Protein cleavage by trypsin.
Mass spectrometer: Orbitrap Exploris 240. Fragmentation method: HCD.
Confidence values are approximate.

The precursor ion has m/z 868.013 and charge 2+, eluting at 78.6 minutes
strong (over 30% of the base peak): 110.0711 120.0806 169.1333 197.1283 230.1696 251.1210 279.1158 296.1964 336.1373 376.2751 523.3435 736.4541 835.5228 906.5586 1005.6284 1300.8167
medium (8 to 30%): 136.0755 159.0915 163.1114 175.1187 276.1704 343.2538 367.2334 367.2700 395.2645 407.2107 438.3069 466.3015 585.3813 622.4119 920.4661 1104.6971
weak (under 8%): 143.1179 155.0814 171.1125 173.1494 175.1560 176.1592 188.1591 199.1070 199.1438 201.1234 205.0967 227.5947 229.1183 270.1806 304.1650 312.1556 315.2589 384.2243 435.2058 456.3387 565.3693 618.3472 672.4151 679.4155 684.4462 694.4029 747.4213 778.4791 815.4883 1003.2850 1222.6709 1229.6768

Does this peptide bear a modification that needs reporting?
Yes: a TMT 6/10/11-plex tag on K14.

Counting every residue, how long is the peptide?
Peptide length = 14 residues.

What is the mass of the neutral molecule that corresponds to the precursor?
The m/z less the proton mass (1.00728), all multiplied by 2, is 1734.011 Da.

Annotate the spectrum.
376.28 is y1+, 523.34 is y2+, 622.41 is y3+, 736.45 is y4+, 835.52 is y5+, 906.56 is y6+, 1005.63 is y7+, 1104.70 is y8+, 1300.82 is y10+, 279.12 is b2+, 336.14 is b3+, 435.21 is b4+, 251.12 is a2+, 407.21 is a4+, 143.12 is internal VA-CO, 169.13 is internal VP-CO, 171.11 is internal VA, 197.13 is internal VP, 199.14 is internal VV, 205.10 is internal FG, 270.18 is internal VVA, 296.20 is internal VPV, 304.17 is internal FGV, 384.22 is internal VAVN, 395.26 is internal VPVV, 466.30 is internal PVVVA, 565.37 is internal PVVVAV, 120.08 is Imm-F, 230.17 is tag ion

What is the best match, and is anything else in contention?
MFGVPVVVAVNVFK[TMT6plex] (99%)

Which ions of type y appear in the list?
y1, y2, y3, y4, y5, y6, y7, y8 and y10.

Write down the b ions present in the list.
b2, b3 and b4.